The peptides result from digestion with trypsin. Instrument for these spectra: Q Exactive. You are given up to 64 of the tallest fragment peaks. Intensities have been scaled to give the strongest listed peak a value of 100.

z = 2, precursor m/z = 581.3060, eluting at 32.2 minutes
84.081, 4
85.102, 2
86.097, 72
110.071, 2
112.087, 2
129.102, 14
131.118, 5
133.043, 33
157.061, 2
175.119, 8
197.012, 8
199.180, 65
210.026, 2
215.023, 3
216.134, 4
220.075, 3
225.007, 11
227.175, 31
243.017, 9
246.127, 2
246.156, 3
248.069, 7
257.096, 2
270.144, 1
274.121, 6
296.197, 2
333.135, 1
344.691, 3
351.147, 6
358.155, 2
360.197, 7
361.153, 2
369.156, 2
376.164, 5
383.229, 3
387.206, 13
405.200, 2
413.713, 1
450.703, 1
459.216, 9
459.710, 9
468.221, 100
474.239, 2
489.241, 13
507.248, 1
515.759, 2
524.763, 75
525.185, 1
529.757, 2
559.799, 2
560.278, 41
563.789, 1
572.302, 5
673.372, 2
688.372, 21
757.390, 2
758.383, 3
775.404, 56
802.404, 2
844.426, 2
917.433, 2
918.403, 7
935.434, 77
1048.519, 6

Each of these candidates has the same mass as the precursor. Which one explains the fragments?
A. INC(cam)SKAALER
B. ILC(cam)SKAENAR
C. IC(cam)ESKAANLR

Choice B (ILC(cam)SKAENAR). Totals of matched b and y ions: 3 for A, 17 for B and 4 for C.

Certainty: near certain
Fragment assignments:
mz,ion
175.119,y1
246.156,y2
360.197,y3
489.241,y4
560.278,y5
688.372,y6
344.691,y6^2
775.404,y7
935.434,y8
468.221,y8^2
1048.519,y9
524.763,y9^2
227.175,b2
387.206,b3
474.239,b4
673.372,b6
802.404,b7
757.390,y7-H2O
758.383,y7-NH3
917.433,y8-H2O
918.403,y8-NH3
459.216,y8-H2O^2
459.710,y8-NH3^2
515.759,y9-H2O^2
199.180,a2
572.302,p-H2O^2
216.134,SK internal
220.075,C(cam)S-CO internal
246.127,LC(cam)-CO internal
248.069,C(cam)S internal
274.121,LC(cam) internal
358.155,C(cam)SK-H2O internal
361.153,LC(cam)S internal
376.164,C(cam)SK internal
84.081,imm K-NH3
86.097,imm L/I
112.087,imm R-NH3
133.043,imm C(cam)